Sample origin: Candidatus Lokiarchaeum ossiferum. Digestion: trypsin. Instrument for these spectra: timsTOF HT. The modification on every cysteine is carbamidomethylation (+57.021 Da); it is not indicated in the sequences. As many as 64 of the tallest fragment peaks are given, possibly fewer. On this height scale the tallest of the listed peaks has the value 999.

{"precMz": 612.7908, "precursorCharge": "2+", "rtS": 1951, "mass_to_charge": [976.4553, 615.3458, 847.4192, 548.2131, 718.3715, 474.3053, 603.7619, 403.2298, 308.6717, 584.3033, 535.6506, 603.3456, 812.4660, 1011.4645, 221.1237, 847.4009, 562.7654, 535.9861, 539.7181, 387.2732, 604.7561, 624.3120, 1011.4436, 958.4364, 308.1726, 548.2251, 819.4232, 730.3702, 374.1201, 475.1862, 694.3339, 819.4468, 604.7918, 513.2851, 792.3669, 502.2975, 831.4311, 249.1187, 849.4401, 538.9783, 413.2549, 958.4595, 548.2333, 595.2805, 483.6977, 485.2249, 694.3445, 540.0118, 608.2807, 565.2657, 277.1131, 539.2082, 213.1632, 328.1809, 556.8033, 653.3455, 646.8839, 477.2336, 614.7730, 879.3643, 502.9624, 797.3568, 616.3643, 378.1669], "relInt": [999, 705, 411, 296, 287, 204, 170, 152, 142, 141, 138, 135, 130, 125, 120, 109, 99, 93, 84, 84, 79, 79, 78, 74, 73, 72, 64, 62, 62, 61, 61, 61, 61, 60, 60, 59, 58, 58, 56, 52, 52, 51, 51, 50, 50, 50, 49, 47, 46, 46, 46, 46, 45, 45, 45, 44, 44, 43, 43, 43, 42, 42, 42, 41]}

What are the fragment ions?
b2: 249.1187
internal EED: 374.1201
b3: 378.1669
y3: 387.2732
y4: 474.3053
y5: 603.3456
y6: 718.3715
y7: 847.4192
y8-H2O: 958.4364
y8: 976.4553

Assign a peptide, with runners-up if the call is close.
TFEEDESVIR 0.99

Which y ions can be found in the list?
y3, y4, y5, y6, y7 and y8.

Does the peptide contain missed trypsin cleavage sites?
No.

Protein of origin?
Uncharacterized protein (NEF87_000420, A0ABY6HL61), residues 45 to 54.

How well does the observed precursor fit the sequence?
Error in ppm: 0.0 (calculated m/z 612.7908).